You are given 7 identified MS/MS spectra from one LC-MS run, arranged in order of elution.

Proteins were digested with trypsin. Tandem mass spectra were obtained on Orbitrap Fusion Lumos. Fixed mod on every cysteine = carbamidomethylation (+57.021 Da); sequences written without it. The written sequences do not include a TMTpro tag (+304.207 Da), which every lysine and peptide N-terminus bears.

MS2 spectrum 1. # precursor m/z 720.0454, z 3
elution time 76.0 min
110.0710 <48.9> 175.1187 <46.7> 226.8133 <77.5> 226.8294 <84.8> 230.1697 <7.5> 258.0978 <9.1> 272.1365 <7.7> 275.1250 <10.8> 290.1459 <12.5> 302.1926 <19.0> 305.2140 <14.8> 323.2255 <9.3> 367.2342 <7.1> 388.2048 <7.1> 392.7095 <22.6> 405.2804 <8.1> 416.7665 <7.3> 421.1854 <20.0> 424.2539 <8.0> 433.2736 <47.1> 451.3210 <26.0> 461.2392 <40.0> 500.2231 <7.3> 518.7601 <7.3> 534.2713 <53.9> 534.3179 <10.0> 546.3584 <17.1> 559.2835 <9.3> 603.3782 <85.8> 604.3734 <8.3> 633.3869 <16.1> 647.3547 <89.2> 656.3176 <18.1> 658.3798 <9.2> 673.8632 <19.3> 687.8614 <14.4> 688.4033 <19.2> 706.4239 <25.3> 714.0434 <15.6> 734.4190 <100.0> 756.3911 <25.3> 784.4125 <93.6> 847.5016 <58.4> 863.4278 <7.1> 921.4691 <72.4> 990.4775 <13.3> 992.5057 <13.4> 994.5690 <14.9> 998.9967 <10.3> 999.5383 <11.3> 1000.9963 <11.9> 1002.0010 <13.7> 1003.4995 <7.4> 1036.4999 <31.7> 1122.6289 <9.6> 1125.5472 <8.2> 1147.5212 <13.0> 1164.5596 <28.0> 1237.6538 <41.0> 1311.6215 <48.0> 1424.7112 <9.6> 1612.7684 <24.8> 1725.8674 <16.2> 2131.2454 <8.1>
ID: QIGMIFQDHHLLMDR
Reliability: 0.99
Precursor neutral mass: 2157.114 Da
Assignments:
110.0710 <48.9>(Imm-H) 175.1187 <46.7>(y1) 226.8133 <77.5>(?) 226.8294 <84.8>(?) 230.1697 <7.5>(?) 258.0978 <9.1>(?) 272.1365 <7.7>(y2-H2O) 275.1250 <10.8>(internal HH) 290.1459 <12.5>(y2) 302.1926 <19.0>(?) 305.2140 <14.8>(cleaved tag) 323.2255 <9.3>(?) 367.2342 <7.1>(?) 388.2048 <7.1>(?) 392.7095 <22.6>(y6^2) 405.2804 <8.1>(a1) 416.7665 <7.3>(?) 421.1854 <20.0>(y3) 424.2539 <8.0>(?) 433.2736 <47.1>(b1) 451.3210 <26.0>(?) 461.2392 <40.0>(y7^2) 500.2231 <7.3>(?) 518.7601 <7.3>(?) 534.2713 <53.9>(y4) 534.3179 <10.0>(?) 546.3584 <17.1>(b2) 559.2835 <9.3>(?) 603.3782 <85.8>(b3) 604.3734 <8.3>(?) 633.3869 <16.1>(?) 647.3547 <89.2>(y5) 656.3176 <18.1>(y10^2) 658.3798 <9.2>(?) 673.8632 <19.3>(?) 687.8614 <14.4>(b9^2) 688.4033 <19.2>(?) 706.4239 <25.3>(a4) 714.0434 <15.6>(prec-H2O^3) 734.4190 <100.0>(b4) 756.3911 <25.3>(b10^2) 784.4125 <93.6>(y6) 847.5016 <58.4>(b5) 863.4278 <7.1>(y14^2) 921.4691 <72.4>(y7) 990.4775 <13.3>(?) 992.5057 <13.4>(b14^2) 994.5690 <14.9>(b6) 998.9967 <10.3>(?) 999.5383 <11.3>(?) 1000.9963 <11.9>(?) 1002.0010 <13.7>(?) 1003.4995 <7.4>(?) 1036.4999 <31.7>(y8) 1122.6289 <9.6>(b7) 1125.5472 <8.2>(?) 1147.5212 <13.0>(y9-NH3) 1164.5596 <28.0>(y9) 1237.6538 <41.0>(b8) 1311.6215 <48.0>(y10) 1424.7112 <9.6>(y11) 1612.7684 <24.8>(y13) 1725.8674 <16.2>(y14) 2131.2454 <8.1>(?)

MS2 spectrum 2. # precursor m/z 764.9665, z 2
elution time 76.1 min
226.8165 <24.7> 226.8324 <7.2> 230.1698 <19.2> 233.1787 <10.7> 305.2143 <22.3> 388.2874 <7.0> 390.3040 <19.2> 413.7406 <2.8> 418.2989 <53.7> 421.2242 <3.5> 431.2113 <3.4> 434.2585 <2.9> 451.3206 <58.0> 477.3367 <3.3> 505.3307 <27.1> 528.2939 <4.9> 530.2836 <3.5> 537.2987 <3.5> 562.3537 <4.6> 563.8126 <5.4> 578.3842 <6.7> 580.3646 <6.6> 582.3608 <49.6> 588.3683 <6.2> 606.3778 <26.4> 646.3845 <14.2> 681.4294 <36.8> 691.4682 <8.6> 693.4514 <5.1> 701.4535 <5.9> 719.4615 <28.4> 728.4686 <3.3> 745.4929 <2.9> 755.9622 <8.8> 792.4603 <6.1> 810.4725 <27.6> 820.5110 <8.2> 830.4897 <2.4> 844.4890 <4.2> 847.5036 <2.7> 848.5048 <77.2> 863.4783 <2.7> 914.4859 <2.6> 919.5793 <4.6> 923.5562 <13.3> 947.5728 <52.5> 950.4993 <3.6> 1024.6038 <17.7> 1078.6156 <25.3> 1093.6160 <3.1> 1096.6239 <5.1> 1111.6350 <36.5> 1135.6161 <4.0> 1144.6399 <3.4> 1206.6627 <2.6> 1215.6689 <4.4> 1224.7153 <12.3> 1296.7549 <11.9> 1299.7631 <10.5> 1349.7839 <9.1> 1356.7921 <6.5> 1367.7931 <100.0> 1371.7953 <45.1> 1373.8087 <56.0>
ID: LSTLEVMK
Reliability: 0.99
Precursor neutral mass: 1527.918 Da
Assignments:
226.8165 <24.7>(?) 226.8324 <7.2>(?) 230.1698 <19.2>(?) 233.1787 <10.7>(?) 305.2143 <22.3>(cleaved tag) 388.2874 <7.0>(?) 390.3040 <19.2>(a1) 413.7406 <2.8>(?) 418.2989 <53.7>(b1) 421.2242 <3.5>(?) 431.2113 <3.4>(internal STLE) 434.2585 <2.9>(?) 451.3206 <58.0>(y1) 477.3367 <3.3>(a2) 505.3307 <27.1>(b2) 528.2939 <4.9>(?) 530.2836 <3.5>(?) 537.2987 <3.5>(?) 562.3537 <4.6>(?) 563.8126 <5.4>(?) 578.3842 <6.7>(a3) 580.3646 <6.6>(?) 582.3608 <49.6>(y2) 588.3683 <6.2>(b3-H2O) 606.3778 <26.4>(b3) 646.3845 <14.2>(?) 681.4294 <36.8>(y3) 691.4682 <8.6>(a4) 693.4514 <5.1>(?) 701.4535 <5.9>(b4-H2O) 719.4615 <28.4>(b4) 728.4686 <3.3>(?) 745.4929 <2.9>(?) 755.9622 <8.8>(prec-H2O^2) 792.4603 <6.1>(y4-H2O) 810.4725 <27.6>(y4) 820.5110 <8.2>(a5) 830.4897 <2.4>(b5-H2O) 844.4890 <4.2>(?) 847.5036 <2.7>(?) 848.5048 <77.2>(b5) 863.4783 <2.7>(?) 914.4859 <2.6>(?) 919.5793 <4.6>(a6) 923.5562 <13.3>(y5) 947.5728 <52.5>(b6) 950.4993 <3.6>(?) 1024.6038 <17.7>(y6) 1078.6156 <25.3>(b7) 1093.6160 <3.1>(y7-H2O) 1096.6239 <5.1>(?) 1111.6350 <36.5>(y7) 1135.6161 <4.0>(?) 1144.6399 <3.4>(?) 1206.6627 <2.6>(?) 1215.6689 <4.4>(?) 1224.7153 <12.3>(?) 1296.7549 <11.9>(?) 1299.7631 <10.5>(?) 1349.7839 <9.1>(?) 1356.7921 <6.5>(?) 1367.7931 <100.0>(?) 1371.7953 <45.1>(?) 1373.8087 <56.0>(?)

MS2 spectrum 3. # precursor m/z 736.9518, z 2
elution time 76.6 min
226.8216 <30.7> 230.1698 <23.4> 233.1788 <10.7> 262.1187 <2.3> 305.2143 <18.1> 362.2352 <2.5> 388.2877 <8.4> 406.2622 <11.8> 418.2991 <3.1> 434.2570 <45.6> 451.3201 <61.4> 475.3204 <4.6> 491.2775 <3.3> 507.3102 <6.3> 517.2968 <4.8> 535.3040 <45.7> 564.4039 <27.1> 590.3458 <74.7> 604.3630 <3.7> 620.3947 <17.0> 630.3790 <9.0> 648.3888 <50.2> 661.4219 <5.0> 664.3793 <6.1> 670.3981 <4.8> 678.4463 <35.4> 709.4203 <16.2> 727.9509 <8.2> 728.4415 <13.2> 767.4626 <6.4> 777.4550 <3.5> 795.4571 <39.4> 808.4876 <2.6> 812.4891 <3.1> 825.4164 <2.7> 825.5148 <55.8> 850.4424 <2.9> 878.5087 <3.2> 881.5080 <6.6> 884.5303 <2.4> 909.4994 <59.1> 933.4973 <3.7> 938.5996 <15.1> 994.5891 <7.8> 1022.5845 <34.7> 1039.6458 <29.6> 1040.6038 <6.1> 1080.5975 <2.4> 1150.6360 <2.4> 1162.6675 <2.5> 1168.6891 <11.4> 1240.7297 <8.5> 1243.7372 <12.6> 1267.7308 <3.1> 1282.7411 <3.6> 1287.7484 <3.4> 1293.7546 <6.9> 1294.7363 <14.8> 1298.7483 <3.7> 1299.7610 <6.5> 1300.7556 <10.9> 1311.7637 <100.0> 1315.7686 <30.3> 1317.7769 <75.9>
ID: ETIFNLK
Reliability: 0.99
Precursor neutral mass: 1471.889 Da
Assignments:
226.8216 <30.7>(?) 230.1698 <23.4>(?) 233.1788 <10.7>(?) 262.1187 <2.3>(internal FN) 305.2143 <18.1>(cleaved tag) 362.2352 <2.5>(?) 388.2877 <8.4>(?) 406.2622 <11.8>(a1) 418.2991 <3.1>(?) 434.2570 <45.6>(b1) 451.3201 <61.4>(y1) 475.3204 <4.6>(?) 491.2775 <3.3>(?) 507.3102 <6.3>(a2) 517.2968 <4.8>(b2-H2O) 535.3040 <45.7>(b2) 564.4039 <27.1>(y2) 590.3458 <74.7>(?) 604.3630 <3.7>(?) 620.3947 <17.0>(a3) 630.3790 <9.0>(b3-H2O) 648.3888 <50.2>(b3) 661.4219 <5.0>(y3-NH3) 664.3793 <6.1>(?) 670.3981 <4.8>(?) 678.4463 <35.4>(y3) 709.4203 <16.2>(?) 727.9509 <8.2>(prec-H2O^2) 728.4415 <13.2>(prec-NH3^2) 767.4626 <6.4>(a4) 777.4550 <3.5>(?) 795.4571 <39.4>(b4) 808.4876 <2.6>(y4-NH3) 812.4891 <3.1>(?) 825.4164 <2.7>(?) 825.5148 <55.8>(y4) 850.4424 <2.9>(?) 878.5087 <3.2>(?) 881.5080 <6.6>(a5) 884.5303 <2.4>(?) 909.4994 <59.1>(b5) 933.4973 <3.7>(?) 938.5996 <15.1>(y5) 994.5891 <7.8>(a6) 1022.5845 <34.7>(b6) 1039.6458 <29.6>(y6) 1040.6038 <6.1>(?) 1080.5975 <2.4>(?) 1150.6360 <2.4>(?) 1162.6675 <2.5>(?) 1168.6891 <11.4>(?) 1240.7297 <8.5>(?) 1243.7372 <12.6>(?) 1267.7308 <3.1>(?) 1282.7411 <3.6>(?) 1287.7484 <3.4>(?) 1293.7546 <6.9>(?) 1294.7363 <14.8>(?) 1298.7483 <3.7>(?) 1299.7610 <6.5>(?) 1300.7556 <10.9>(?) 1311.7637 <100.0>(?) 1315.7686 <30.3>(?) 1317.7769 <75.9>(?)

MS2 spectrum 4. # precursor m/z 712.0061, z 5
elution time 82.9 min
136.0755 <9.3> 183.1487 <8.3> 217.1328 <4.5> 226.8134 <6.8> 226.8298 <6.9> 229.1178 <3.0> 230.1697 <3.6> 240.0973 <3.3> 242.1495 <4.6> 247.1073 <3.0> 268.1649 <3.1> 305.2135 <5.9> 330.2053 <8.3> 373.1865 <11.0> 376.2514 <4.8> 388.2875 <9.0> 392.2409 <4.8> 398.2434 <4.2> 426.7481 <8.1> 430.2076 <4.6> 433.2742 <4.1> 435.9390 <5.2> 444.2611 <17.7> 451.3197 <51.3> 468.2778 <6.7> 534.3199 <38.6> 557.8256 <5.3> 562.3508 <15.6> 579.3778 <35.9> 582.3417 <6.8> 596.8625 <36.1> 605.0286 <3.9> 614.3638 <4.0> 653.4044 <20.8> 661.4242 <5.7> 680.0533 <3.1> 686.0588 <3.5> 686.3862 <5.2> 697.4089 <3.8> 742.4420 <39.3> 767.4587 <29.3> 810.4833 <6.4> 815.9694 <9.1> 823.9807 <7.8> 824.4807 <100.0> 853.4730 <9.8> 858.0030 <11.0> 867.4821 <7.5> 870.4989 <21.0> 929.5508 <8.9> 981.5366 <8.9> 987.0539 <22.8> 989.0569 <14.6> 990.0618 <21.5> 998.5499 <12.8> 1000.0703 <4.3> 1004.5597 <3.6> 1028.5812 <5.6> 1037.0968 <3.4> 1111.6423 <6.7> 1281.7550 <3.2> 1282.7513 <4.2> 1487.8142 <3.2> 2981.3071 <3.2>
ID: AGTPEKLDLNPIGTGPFQLQQYQK
Reliability: 0.99
Precursor neutral mass: 3554.994 Da
Assignments:
136.0755 <9.3>(Imm-Y) 183.1487 <8.3>(?) 217.1328 <4.5>(?) 226.8134 <6.8>(?) 226.8298 <6.9>(?) 229.1178 <3.0>(internal LD) 230.1697 <3.6>(?) 240.0973 <3.3>(?) 242.1495 <4.6>(internal QL) 247.1073 <3.0>(?) 268.1649 <3.1>(internal PIG) 305.2135 <5.9>(cleaved tag) 330.2053 <8.3>(?) 373.1865 <11.0>(internal PFQ) 376.2514 <4.8>(b1) 388.2875 <9.0>(?) 392.2409 <4.8>(?) 398.2434 <4.2>(?) 426.7481 <8.1>(?) 430.2076 <4.6>(internal GPFQ) 433.2742 <4.1>(b2) 435.9390 <5.2>(?) 444.2611 <17.7>(?) 451.3197 <51.3>(y1) 468.2778 <6.7>(?) 534.3199 <38.6>(b3) 557.8256 <5.3>(?) 562.3508 <15.6>(y2-NH3) 579.3778 <35.9>(y2) 582.3417 <6.8>(?) 596.8625 <36.1>(b6^2) 605.0286 <3.9>(?) 614.3638 <4.0>(?) 653.4044 <20.8>(b7^2) 661.4242 <5.7>(internal KLD) 680.0533 <3.1>(?) 686.0588 <3.5>(?) 686.3862 <5.2>(?) 697.4089 <3.8>(?) 742.4420 <39.3>(y3) 767.4587 <29.3>(b9^2) 810.4833 <6.4>(?) 815.9694 <9.1>(b10-NH3^2) 823.9807 <7.8>(?) 824.4807 <100.0>(b10^2) 853.4730 <9.8>(y4-NH3) 858.0030 <11.0>(?) 867.4821 <7.5>(?) 870.4989 <21.0>(y4) 929.5508 <8.9>(b12^2) 981.5366 <8.9>(y5-NH3) 987.0539 <22.8>(?) 989.0569 <14.6>(?) 990.0618 <21.5>(?) 998.5499 <12.8>(y5) 1000.0703 <4.3>(b14-NH3^2) 1004.5597 <3.6>(?) 1028.5812 <5.6>(b15-NH3^2) 1037.0968 <3.4>(b15^2) 1111.6423 <6.7>(y6) 1281.7550 <3.2>(?) 1282.7513 <4.2>(?) 1487.8142 <3.2>(?) 2981.3071 <3.2>(?)

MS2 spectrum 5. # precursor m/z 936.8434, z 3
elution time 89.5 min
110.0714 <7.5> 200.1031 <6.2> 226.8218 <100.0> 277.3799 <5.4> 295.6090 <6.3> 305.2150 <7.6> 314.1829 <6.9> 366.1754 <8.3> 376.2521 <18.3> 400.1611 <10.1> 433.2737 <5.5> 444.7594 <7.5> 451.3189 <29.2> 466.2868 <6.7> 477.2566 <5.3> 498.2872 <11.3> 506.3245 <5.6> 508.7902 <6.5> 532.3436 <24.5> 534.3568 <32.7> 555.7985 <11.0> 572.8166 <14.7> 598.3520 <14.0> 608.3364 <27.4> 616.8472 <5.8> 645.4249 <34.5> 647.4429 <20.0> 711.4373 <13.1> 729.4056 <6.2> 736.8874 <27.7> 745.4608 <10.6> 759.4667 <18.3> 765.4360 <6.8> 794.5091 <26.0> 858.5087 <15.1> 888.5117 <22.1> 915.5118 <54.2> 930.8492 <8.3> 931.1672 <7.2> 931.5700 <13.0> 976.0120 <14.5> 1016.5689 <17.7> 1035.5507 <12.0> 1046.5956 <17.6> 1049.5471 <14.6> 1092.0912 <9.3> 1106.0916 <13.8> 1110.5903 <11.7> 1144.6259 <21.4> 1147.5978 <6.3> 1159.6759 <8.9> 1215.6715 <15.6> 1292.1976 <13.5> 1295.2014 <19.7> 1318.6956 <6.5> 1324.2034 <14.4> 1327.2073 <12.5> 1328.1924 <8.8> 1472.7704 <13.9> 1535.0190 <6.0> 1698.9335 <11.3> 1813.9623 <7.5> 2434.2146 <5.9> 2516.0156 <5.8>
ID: AGVLNEQQAQELIDHFIM[Oxidation]K
Reliability: 0.99
Precursor neutral mass: 2807.508 Da
Assignments:
110.0714 <7.5>(Imm-H) 200.1031 <6.2>(?) 226.8218 <100.0>(?) 277.3799 <5.4>(?) 295.6090 <6.3>(?) 305.2150 <7.6>(cleaved tag) 314.1829 <6.9>(?) 366.1754 <8.3>(internal IDH) 376.2521 <18.3>(b1) 400.1611 <10.1>(internal DHF) 433.2737 <5.5>(b2) 444.7594 <7.5>(?) 451.3189 <29.2>(y1) 466.2868 <6.7>(y5-CH4SO^2) 477.2566 <5.3>(?) 498.2872 <11.3>(y5^2) 506.3245 <5.6>(?) 508.7902 <6.5>(?) 532.3436 <24.5>(b3) 534.3568 <32.7>(y2-CH4SO) 555.7985 <11.0>(y6^2) 572.8166 <14.7>(?) 598.3520 <14.0>(y2) 608.3364 <27.4>(?) 616.8472 <5.8>(?) 645.4249 <34.5>(b4) 647.4429 <20.0>(y3-CH4SO) 711.4373 <13.1>(y3) 729.4056 <6.2>(?) 736.8874 <27.7>(?) 745.4608 <10.6>(?) 759.4667 <18.3>(b5) 765.4360 <6.8>(?) 794.5091 <26.0>(y4-CH4SO) 858.5087 <15.1>(y4) 888.5117 <22.1>(b6) 915.5118 <54.2>(prec-CH4SO^3) 930.8492 <8.3>(prec-H2O^3) 931.1672 <7.2>(prec-NH3^3) 931.5700 <13.0>(y5-CH4SO) 976.0120 <14.5>(b15^2) 1016.5689 <17.7>(b7) 1035.5507 <12.0>(?) 1046.5956 <17.6>(y6-CH4SO) 1049.5471 <14.6>(b16^2) 1092.0912 <9.3>(?) 1106.0916 <13.8>(b17^2) 1110.5903 <11.7>(y6) 1144.6259 <21.4>(b8) 1147.5978 <6.3>(?) 1159.6759 <8.9>(y7-CH4SO) 1215.6715 <15.6>(b9) 1292.1976 <13.5>(?) 1295.2014 <19.7>(?) 1318.6956 <6.5>(?) 1324.2034 <14.4>(?) 1327.2073 <12.5>(?) 1328.1924 <8.8>(?) 1472.7704 <13.9>(b11) 1535.0190 <6.0>(?) 1698.9335 <11.3>(b13) 1813.9623 <7.5>(b14) 2434.2146 <5.9>(?) 2516.0156 <5.8>(?)

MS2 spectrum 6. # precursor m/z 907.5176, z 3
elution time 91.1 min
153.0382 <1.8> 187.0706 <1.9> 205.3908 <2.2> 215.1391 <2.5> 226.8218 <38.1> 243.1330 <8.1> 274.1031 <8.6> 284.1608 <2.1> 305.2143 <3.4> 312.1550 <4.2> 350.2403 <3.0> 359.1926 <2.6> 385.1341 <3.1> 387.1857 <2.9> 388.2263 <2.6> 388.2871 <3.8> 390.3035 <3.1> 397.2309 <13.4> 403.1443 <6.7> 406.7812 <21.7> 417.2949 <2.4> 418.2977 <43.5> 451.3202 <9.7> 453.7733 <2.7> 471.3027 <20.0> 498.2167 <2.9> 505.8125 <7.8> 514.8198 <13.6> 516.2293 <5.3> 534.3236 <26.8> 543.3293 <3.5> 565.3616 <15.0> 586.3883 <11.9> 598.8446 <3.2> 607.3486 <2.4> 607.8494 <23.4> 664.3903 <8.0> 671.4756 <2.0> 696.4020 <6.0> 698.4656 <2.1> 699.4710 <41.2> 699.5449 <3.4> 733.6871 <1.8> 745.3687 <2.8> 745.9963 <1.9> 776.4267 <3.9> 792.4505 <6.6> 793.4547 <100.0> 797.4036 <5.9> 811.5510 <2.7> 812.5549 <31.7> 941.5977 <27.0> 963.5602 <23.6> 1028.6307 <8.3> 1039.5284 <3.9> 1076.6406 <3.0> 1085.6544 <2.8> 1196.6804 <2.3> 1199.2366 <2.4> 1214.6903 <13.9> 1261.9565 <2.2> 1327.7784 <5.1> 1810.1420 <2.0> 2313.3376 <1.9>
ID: IPALIESGELESTIGLPMNK
Reliability: 0.99
Precursor neutral mass: 2719.531 Da
Assignments:
153.0382 <1.8>(?) 187.0706 <1.9>(internal GE) 205.3908 <2.2>(?) 215.1391 <2.5>(internal TI) 226.8218 <38.1>(?) 243.1330 <8.1>(internal IE) 274.1031 <8.6>(internal ESG) 284.1608 <2.1>(?) 305.2143 <3.4>(cleaved tag) 312.1550 <4.2>(?) 350.2403 <3.0>(?) 359.1926 <2.6>(internal STIG) 385.1341 <3.1>(?) 387.1857 <2.9>(internal IESG) 388.2263 <2.6>(?) 388.2871 <3.8>(?) 390.3035 <3.1>(a1) 397.2309 <13.4>(y4^2) 403.1443 <6.7>(internal ESGE) 406.7812 <21.7>(?) 417.2949 <2.4>(?) 418.2977 <43.5>(b1) 451.3202 <9.7>(y1) 453.7733 <2.7>(y5^2) 471.3027 <20.0>(?) 498.2167 <2.9>(?) 505.8125 <7.8>(?) 514.8198 <13.6>(?) 516.2293 <5.3>(?) 534.3236 <26.8>(?) 543.3293 <3.5>(?) 565.3616 <15.0>(y2) 586.3883 <11.9>(b3) 598.8446 <3.2>(?) 607.3486 <2.4>(?) 607.8494 <23.4>(?) 664.3903 <8.0>(?) 671.4756 <2.0>(a4) 696.4020 <6.0>(y3) 698.4656 <2.1>(?) 699.4710 <41.2>(b4) 699.5449 <3.4>(?) 733.6871 <1.8>(?) 745.3687 <2.8>(?) 745.9963 <1.9>(?) 776.4267 <3.9>(y4-NH3) 792.4505 <6.6>(?) 793.4547 <100.0>(y4) 797.4036 <5.9>(?) 811.5510 <2.7>(?) 812.5549 <31.7>(b5) 941.5977 <27.0>(b6) 963.5602 <23.6>(y6) 1028.6307 <8.3>(b7) 1039.5284 <3.9>(?) 1076.6406 <3.0>(y7) 1085.6544 <2.8>(b8) 1196.6804 <2.3>(b9-H2O) 1199.2366 <2.4>(?) 1214.6903 <13.9>(b9) 1261.9565 <2.2>(?) 1327.7784 <5.1>(b10) 1810.1420 <2.0>(?) 2313.3376 <1.9>(?)

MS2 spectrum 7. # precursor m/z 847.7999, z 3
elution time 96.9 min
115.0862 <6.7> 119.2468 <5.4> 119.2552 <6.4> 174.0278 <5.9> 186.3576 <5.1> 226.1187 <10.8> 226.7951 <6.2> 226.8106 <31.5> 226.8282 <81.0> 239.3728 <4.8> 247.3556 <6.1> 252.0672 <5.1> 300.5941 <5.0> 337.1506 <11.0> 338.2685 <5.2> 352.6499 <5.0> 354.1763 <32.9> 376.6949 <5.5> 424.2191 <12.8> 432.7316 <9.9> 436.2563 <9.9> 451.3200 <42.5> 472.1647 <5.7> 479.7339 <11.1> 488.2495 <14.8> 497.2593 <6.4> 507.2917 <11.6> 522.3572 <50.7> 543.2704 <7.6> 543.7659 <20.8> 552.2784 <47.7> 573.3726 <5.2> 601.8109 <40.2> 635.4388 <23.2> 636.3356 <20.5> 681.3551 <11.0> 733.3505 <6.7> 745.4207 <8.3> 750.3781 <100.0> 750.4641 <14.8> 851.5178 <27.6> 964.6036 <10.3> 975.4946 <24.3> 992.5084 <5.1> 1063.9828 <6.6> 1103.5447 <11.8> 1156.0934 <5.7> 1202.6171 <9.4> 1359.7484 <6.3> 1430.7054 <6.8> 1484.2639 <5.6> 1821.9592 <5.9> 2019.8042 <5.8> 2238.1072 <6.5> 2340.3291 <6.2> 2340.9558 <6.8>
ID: MAENPQQVLDFLTDLAK
Reliability: 0.99
Precursor neutral mass: 2540.378 Da
Assignments:
115.0862 <6.7>(?) 119.2468 <5.4>(?) 119.2552 <6.4>(?) 174.0278 <5.9>(?) 186.3576 <5.1>(?) 226.1187 <10.8>(internal PQ) 226.7951 <6.2>(?) 226.8106 <31.5>(?) 226.8282 <81.0>(?) 239.3728 <4.8>(?) 247.3556 <6.1>(?) 252.0672 <5.1>(?) 300.5941 <5.0>(?) 337.1506 <11.0>(?) 338.2685 <5.2>(?) 352.6499 <5.0>(?) 354.1763 <32.9>(internal PQQ) 376.6949 <5.5>(?) 424.2191 <12.8>(?) 432.7316 <9.9>(?) 436.2563 <9.9>(b1) 451.3200 <42.5>(y1) 472.1647 <5.7>(?) 479.7339 <11.1>(?) 488.2495 <14.8>(?) 497.2593 <6.4>(?) 507.2917 <11.6>(b2) 522.3572 <50.7>(y2) 543.2704 <7.6>(?) 543.7659 <20.8>(?) 552.2784 <47.7>(?) 573.3726 <5.2>(?) 601.8109 <40.2>(?) 635.4388 <23.2>(y3) 636.3356 <20.5>(b3) 681.3551 <11.0>(internal PQQVLD) 733.3505 <6.7>(b4-NH3) 745.4207 <8.3>(?) 750.3781 <100.0>(b4) 750.4641 <14.8>(y4) 851.5178 <27.6>(y5) 964.6036 <10.3>(y6) 975.4946 <24.3>(b6) 992.5084 <5.1>(?) 1063.9828 <6.6>(?) 1103.5447 <11.8>(b7) 1156.0934 <5.7>(?) 1202.6171 <9.4>(b8) 1359.7484 <6.3>(?) 1430.7054 <6.8>(?) 1484.2639 <5.6>(?) 1821.9592 <5.9>(?) 2019.8042 <5.8>(?) 2238.1072 <6.5>(?) 2340.3291 <6.2>(?) 2340.9558 <6.8>(?)